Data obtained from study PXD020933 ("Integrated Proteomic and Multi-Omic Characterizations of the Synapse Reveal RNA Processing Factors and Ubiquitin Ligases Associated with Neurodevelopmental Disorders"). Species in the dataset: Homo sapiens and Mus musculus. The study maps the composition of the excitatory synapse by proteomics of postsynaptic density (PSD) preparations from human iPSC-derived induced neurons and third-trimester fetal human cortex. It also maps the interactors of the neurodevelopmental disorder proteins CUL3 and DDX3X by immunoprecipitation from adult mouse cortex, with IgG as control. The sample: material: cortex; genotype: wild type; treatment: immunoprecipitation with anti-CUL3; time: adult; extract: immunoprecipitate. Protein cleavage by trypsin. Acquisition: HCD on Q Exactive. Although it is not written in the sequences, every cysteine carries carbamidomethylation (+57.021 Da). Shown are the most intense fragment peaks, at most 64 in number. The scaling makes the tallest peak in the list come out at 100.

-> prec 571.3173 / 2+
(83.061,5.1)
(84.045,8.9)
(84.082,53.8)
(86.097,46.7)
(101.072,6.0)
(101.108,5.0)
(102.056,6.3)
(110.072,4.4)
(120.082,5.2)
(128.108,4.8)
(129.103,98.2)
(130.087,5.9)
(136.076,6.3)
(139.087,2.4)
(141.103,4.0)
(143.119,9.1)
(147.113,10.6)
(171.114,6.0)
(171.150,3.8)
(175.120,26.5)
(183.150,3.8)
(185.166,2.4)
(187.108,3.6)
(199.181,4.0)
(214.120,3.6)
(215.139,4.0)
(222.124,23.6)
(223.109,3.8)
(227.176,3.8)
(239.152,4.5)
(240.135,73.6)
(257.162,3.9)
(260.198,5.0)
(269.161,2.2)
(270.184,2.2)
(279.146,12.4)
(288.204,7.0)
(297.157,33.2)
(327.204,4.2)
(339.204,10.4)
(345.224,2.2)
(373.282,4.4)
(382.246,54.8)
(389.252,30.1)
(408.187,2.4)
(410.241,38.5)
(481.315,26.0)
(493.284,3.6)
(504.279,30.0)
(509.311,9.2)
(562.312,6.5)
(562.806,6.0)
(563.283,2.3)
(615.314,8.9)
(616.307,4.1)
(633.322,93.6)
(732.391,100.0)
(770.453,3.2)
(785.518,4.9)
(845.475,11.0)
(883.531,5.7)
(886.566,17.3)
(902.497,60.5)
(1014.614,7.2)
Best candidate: (-17.03)-QKGLVEDTLR [high, 99%]
Mods: cyclisation to pyroglutamate on the N-terminus
Error: +5.4 ppm
Explained intensity: 76%
Bond coverage: 8 of 9
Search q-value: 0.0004
Measured neutral mass: 1140.620 Da
Order not fixed by the main ion series: Q1-K2
Annotated peaks:
m/z 732.391: y6
m/z 633.322: y5
m/z 240.135: b2
m/z 902.497: y8
m/z 382.246: a4
m/z 84.082: imm K-NH3
m/z 86.097: imm L/I
m/z 410.241: b4
m/z 297.157: b3
m/z 389.252: y3
m/z 504.279: y4
m/z 175.120: y1
m/z 481.315: a5
m/z 222.124: b2-H2O
m/z 279.146: b3-H2O
m/z 845.475: y7
m/z 509.311: b5
m/z 143.119: internal GL-CO
m/z 615.314: y5-H2O
m/z 84.045: a1
m/z 288.204: y2
m/z 562.312: prec-H2O(2+)
m/z 102.056: imm E
m/z 562.806: prec-NH3(2+)
m/z 171.114: internal GL
m/z 101.072: imm Q
m/z 101.108: imm K
m/z 215.139: internal TL
m/z 223.109: b2-NH3
m/z 269.161: a3
m/z 270.184: internal GLV